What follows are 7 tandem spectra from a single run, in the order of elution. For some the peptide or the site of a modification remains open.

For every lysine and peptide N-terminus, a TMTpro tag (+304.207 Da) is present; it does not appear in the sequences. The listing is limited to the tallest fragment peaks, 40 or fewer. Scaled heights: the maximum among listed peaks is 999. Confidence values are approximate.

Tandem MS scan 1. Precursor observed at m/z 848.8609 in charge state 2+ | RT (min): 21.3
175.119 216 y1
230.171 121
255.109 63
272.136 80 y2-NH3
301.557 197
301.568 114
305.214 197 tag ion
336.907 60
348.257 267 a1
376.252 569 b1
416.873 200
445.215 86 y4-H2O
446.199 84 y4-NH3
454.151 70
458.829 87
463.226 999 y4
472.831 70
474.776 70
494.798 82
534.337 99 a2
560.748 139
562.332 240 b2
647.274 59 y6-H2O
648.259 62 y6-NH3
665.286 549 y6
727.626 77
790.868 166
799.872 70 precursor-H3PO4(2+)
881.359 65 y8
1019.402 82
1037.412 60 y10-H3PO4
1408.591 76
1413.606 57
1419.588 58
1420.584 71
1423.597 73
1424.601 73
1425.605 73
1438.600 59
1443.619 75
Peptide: AWSS[Phospho]TDSDSSNR
P(correct): 65%
Other possibilities: AWS[Phospho]STDSDSSNR 30%
The site of the modification is ambiguous.

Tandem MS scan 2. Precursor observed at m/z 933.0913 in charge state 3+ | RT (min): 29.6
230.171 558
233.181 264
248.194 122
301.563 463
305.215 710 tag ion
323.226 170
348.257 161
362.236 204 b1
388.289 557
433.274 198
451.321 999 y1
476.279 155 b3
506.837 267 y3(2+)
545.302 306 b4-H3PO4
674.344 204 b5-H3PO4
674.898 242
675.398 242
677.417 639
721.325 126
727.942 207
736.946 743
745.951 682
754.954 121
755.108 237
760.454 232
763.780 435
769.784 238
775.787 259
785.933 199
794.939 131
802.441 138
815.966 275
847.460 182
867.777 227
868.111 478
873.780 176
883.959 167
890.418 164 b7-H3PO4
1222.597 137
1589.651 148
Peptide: GGGS[Phospho]ESEQS[Phospho]EEEDEKK
P(correct): 70%
Other possibilities: GGGSES[Phospho]EQS[Phospho]EEEDEKK 15%
The site of the modification is ambiguous.

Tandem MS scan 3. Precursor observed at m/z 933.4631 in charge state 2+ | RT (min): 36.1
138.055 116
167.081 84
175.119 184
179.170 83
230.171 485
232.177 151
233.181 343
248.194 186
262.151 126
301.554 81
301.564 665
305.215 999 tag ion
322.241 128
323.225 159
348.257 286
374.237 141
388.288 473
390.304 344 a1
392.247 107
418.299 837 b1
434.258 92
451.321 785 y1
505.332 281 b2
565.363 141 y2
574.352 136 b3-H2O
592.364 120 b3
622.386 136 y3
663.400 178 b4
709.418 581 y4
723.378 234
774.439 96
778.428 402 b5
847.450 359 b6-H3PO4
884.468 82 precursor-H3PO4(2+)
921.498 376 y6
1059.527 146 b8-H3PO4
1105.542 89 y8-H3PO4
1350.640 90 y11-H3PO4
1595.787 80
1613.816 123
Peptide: LSSADS[Phospho]PDSGNK
P(correct): 99%
Other possibilities: n/a
Calculated monoisotopic mass: 1864.9065 Da

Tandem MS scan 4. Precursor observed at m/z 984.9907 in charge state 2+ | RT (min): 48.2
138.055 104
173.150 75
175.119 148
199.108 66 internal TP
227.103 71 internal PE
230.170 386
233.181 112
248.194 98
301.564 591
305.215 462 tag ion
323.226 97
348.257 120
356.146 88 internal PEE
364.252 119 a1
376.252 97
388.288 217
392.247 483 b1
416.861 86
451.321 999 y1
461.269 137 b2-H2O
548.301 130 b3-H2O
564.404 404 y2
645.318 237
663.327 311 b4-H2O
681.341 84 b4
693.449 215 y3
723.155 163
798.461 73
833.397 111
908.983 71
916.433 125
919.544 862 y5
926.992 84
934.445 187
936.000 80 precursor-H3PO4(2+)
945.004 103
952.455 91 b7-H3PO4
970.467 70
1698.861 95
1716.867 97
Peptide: SSSDT[Phospho]STPEELK
P(correct): 35%
Other possibilities: SSSDTST[Phospho]PEELK 35%; SSSDTS[Phospho]TPEELK 20%; SSS[Phospho]DTSTPEELK 5%
The site of the modification is ambiguous.

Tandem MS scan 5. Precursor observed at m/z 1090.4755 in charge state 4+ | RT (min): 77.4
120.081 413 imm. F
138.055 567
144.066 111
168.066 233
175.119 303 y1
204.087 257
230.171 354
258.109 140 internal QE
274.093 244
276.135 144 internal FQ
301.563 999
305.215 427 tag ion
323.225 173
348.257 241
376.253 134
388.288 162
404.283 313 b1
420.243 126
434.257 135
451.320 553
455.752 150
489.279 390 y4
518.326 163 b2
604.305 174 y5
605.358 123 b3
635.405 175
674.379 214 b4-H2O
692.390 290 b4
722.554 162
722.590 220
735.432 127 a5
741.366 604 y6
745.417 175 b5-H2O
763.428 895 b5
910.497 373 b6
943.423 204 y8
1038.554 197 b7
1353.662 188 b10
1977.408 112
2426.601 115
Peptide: VNSSAFQEADIVS[Phospho]SKDSGHGDS[Phospho]EQGDSDHDVTNR
P(correct): 20%
Other possibilities: VNSSAFQEADIVSS[Phospho]KDSGHGDS[Phospho]EQGDSDHDVTNR 20%; VNSSAFQEADIVSSKDS[Phospho]GHGDS[Phospho]EQGDSDHDVTNR 20%; VNSSAFQEADIVS[Phospho]SKDS[Phospho]GHGDSEQGDSDHDVTNR 10%
The site of the modification is ambiguous.

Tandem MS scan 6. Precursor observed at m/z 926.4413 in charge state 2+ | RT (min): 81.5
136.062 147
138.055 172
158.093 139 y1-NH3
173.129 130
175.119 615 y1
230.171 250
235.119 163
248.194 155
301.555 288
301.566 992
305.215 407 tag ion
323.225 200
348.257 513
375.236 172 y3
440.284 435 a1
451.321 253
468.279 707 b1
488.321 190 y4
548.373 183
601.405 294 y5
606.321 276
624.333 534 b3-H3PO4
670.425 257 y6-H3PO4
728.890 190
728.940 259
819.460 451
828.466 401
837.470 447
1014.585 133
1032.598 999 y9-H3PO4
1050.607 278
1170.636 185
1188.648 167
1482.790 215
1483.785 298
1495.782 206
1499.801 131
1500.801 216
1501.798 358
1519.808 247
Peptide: YSS[Phospho]PHQS[Phospho]LLSIR
P(correct): 95%
Other possibilities: n/a
Calculated monoisotopic mass: 1850.8654 Da

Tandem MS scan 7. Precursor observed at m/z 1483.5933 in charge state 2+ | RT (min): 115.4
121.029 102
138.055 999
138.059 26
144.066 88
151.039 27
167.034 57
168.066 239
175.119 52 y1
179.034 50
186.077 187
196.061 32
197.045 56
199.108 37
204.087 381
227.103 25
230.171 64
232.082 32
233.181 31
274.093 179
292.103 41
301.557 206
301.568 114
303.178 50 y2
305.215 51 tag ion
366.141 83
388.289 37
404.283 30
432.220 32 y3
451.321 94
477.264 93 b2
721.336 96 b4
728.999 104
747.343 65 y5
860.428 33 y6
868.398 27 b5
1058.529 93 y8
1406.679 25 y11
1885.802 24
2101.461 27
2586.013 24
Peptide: GDEDFQS[Phospho]DS[Phospho]DSFNPTLWEEQR
P(correct): 80%
Other possibilities: n/a

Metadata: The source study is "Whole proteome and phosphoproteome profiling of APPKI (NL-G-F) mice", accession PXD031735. Material from Mus musculus was analysed. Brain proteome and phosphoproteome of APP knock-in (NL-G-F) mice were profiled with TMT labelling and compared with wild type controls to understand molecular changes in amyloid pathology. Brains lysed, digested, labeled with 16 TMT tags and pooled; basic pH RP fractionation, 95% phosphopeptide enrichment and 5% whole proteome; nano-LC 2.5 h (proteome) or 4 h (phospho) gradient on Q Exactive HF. Conditions of this sample: material: brain. Protease for the digest: trypsin. Acquisition: HCD on Q Exactive HF.